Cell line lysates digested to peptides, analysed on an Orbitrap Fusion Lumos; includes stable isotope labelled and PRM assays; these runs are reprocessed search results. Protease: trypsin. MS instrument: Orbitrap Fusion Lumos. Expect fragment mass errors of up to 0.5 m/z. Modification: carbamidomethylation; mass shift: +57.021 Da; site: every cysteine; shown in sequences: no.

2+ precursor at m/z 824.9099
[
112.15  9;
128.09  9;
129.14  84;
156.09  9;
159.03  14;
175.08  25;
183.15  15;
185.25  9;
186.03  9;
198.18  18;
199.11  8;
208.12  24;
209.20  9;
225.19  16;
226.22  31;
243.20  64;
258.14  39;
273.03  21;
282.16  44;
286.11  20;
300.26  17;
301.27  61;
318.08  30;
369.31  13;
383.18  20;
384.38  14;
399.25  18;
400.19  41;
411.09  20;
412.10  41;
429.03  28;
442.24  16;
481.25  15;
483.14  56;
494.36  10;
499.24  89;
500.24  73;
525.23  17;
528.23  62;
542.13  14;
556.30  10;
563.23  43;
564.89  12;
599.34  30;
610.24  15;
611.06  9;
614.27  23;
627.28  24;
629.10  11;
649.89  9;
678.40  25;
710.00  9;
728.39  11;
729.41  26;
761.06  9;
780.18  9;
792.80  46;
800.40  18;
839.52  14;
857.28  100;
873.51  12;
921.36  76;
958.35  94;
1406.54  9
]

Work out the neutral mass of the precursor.
The calculation (m/z − 1.00728) × 2 returns 1647.805 Da.

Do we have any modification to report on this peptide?
Modified: yes (oxidation on M11).

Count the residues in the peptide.
14 amino acid residues.

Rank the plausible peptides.
KNWVVTGADDM(ox)QIR
ID confidence: near certain
Lower-ranked matches: -

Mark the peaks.
921.36 y8 | 243.20 b2 | 528.23 b4 | 563.23 y4 | 412.10 b3-NH3 | 599.34 a5 | 175.08 y1 | 678.40 y5 | 627.28 b5 | 411.09 b3-H2O | 399.25 y3-NH3 | 225.19 b2-H2O | 610.24 b5-NH3 | 159.03 Imm-W | 728.39 b6 | 761.06 y13^2 | 1406.54 y12

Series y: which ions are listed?
y1, y4, y5, y8, y12 and y13.

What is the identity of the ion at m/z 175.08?
m/z 175.08 is y1: the last residue (R), charge 1+.

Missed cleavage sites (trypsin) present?
Number missed: 1, directly after K1.

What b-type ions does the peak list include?
b2, b4, b5 and b6.